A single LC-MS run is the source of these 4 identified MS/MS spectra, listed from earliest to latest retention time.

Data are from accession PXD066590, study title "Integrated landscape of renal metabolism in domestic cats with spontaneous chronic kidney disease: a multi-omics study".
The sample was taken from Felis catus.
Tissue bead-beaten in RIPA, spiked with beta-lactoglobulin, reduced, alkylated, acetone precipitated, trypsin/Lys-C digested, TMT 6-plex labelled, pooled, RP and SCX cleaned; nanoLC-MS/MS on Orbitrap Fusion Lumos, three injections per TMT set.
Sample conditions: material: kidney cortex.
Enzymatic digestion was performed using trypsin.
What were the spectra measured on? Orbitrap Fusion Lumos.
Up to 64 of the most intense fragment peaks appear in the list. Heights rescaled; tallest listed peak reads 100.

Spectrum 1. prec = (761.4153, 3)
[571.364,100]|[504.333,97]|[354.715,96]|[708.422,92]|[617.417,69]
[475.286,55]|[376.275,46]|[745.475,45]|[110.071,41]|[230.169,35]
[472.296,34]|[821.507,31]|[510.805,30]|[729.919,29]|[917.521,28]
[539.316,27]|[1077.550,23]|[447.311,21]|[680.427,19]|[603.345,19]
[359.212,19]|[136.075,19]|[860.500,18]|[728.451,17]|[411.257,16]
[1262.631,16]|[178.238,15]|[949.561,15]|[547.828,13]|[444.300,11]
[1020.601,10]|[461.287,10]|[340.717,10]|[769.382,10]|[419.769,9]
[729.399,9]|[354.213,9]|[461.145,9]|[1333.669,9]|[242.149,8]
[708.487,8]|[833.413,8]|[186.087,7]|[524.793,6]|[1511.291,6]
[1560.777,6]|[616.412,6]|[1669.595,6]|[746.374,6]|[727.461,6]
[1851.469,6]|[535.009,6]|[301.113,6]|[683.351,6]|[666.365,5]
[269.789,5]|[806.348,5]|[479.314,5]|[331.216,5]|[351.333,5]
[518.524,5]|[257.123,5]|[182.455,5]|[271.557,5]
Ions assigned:
376.275 y1 +K(tmt)
447.311 y2 +A
504.333 y3 +G
617.417 y4 +I
745.475 y5 +Q
359.212 b1 +(tmt)-E
472.296 b2 +I
571.364 b3 +V
708.422 b4 +H
354.715 b4^2+
821.507 b5 +L
411.257 b5^2+
949.561 b6 +Q
475.286 b6^2+
1020.601 b7 +A
510.805 b7^2+
539.316 b8^2+ +G
603.345 b9^2+ +Q
728.451 y5-NH3
331.216 a1
444.300 a2
680.427 a4
186.087 internal GQ
242.149 internal LQ
257.123 internal QAG
110.071 imm H
230.169 whole tag
Call: (tmt)-EIVHLQAGQC(cam)GNQIGAK(tmt) as its M+1 isotope
Assignment confidence: strong
Lower-ranked matches: none
Theoretical neutral mass: 2280.2414 Da

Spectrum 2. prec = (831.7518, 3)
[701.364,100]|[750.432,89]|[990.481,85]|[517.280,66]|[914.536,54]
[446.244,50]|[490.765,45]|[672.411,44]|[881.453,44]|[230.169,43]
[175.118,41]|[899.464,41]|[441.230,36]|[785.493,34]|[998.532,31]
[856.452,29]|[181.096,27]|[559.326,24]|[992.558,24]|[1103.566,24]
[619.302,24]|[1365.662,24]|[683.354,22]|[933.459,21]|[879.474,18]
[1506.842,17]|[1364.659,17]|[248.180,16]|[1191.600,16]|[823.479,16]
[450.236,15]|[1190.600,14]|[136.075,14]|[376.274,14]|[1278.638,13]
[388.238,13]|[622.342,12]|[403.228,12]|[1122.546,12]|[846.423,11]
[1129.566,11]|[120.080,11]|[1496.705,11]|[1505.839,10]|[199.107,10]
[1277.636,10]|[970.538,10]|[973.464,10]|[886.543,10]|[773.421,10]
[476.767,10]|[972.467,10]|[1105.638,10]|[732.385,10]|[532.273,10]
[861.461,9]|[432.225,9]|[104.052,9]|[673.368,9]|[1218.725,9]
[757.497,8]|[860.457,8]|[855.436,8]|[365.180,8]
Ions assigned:
175.118 y1 +R
403.228 y3 +LD
532.273 y4 +E
619.302 y5 +S
732.385 y6 +L
846.423 y7 +N
933.459 y8 +S
990.481 y9 +G
1103.566 y10 +L
1190.600 y11 +S
1277.636 y12 +S
1364.659 y13 +S
388.238 b2 +(tmt)-SA
517.280 b3 +E
701.364 b5 +PS
899.464 b7 +PT
998.532 b8 +V
1129.566 b9 +M
972.467 y9-H2O
973.464 y9-NH3
683.354 b5-H2O
881.453 b7-H2O
673.368 a5
970.538 a8
181.096 internal PT-H2O
199.107 internal PT
104.052 imm M
230.169 whole tag
1191.600 y11 13C
1278.638 y12 13C
1365.662 y13 13C
Call: (tmt)-SAEPSPTVMSSSLGSNLSELDR
Assignment confidence: very strong
Lower-ranked matches: none
Theoretical neutral mass: 2492.2267 Da; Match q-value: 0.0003
Probable second peptide in the scan: (tmt)-TDLLLEPYNK(tmt) (2+), giving y1 376.274, b2 446.244, b3 559.326, b4 672.411, y4 750.432, b5 785.493, y5 879.474, b6 914.536, y6 992.558, y7 1105.638, y8 1218.725

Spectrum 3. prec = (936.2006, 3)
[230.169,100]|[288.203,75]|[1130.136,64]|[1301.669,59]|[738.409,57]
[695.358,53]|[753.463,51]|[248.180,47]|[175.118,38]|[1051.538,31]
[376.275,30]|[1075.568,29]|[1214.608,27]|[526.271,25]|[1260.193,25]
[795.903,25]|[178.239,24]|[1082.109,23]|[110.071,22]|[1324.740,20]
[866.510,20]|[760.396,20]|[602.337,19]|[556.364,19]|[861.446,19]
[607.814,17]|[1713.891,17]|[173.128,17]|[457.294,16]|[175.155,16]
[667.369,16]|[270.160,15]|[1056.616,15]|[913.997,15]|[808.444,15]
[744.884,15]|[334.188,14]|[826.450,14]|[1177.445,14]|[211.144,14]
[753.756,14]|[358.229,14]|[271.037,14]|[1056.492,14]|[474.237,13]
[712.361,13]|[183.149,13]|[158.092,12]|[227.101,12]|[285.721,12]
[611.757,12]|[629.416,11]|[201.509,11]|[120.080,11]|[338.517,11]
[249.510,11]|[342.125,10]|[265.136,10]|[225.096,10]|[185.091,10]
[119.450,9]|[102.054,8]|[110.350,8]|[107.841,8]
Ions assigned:
175.118 y1 +R
288.203 y2 +L
1075.568 y9
1301.669 y11 +PE
1056.616 y16^2+
695.358 b4
808.444 b5 +L
753.463 b9^2+
866.510 b11^2+ +PE
1260.193 b18^2+
158.092 y1-NH3
667.369 a4
102.054 imm E
110.071 imm H
230.169 whole tag
Call: (tmt)-HNVDLQVLK(tmt)PEPELLYGDLR
Assignment confidence: strong
Lower-ranked matches: none
Theoretical neutral mass: 2805.5795 Da; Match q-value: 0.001

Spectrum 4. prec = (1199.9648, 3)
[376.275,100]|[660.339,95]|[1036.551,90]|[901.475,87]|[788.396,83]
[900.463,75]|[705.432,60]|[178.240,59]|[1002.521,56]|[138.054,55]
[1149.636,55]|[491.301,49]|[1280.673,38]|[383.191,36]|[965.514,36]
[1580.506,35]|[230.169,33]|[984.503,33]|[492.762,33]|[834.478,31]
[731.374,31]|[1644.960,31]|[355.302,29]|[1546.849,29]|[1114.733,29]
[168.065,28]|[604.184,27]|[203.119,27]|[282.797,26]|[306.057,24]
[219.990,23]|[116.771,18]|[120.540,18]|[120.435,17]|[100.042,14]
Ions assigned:
376.275 y1 +K(tmt)
491.301 y2 +D
705.432 y4 +TI
834.478 y5 +E
965.514 y6 +M
1036.551 y7 +A
1149.636 y8 +L
1280.673 y9 +M
900.463 y14^2+
660.339 b4
731.374 b5 +A
788.396 b6 +G
901.475 b7 +I
1002.521 b8 +T
383.191 internal GLDP
230.169 whole tag
Call: (tmt)-SVEDAGITVIGELGLDPGLDHMLAMETIDK(tmt)
Assignment confidence: strong
Lower-ranked matches: none
Theoretical neutral mass: 3596.8723 Da; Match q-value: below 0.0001